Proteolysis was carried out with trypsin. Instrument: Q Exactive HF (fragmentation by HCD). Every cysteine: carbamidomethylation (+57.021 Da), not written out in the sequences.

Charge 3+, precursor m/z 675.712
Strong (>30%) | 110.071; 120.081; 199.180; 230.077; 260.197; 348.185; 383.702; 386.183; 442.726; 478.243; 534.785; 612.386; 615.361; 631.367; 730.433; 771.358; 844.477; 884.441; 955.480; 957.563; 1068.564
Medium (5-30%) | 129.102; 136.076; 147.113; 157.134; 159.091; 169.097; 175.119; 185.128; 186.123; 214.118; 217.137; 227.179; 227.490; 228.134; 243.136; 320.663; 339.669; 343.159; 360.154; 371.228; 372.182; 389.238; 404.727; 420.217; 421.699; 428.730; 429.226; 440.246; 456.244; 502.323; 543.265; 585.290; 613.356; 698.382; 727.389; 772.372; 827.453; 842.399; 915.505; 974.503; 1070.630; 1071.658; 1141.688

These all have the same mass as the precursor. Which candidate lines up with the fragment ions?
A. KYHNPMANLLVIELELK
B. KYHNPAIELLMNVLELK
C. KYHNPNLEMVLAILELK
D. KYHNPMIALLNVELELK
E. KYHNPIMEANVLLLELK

D = KYHNPMIALLNVELELK.

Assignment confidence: confident
Explained peaks: [(844.48, "y7"), (478.24, "b8++"), (955.48, "b8"), (957.56, "y8"), (386.18, "b6++"), (631.37, "y5"), (1068.56, "b9"), (730.43, "y6"), (442.73, "b7++"), (110.07, "immonium H"), (534.79, "b9++"), (771.36, "b6"), (884.44, "b7"), (260.20, "y2"), (502.32, "y4"), (1141.69, "y10"), (147.11, "y1"), (129.10, "y1-H2O"), (456.24, "int LNVE"), (214.12, "int NV"), (228.13, "int LN"), (429.23, "b3"), (136.08, "immonium Y"), (343.16, "int NVE"), (543.27, "b4"), (185.13, "int IA"), (157.13, "int IA-CO"), (186.12, "int NV-CO"), (389.24, "y3"), (320.66, "b5++"), (827.45, "y7-NH3"), (371.23, "y3-H2O"), (613.36, "y5-H2O")]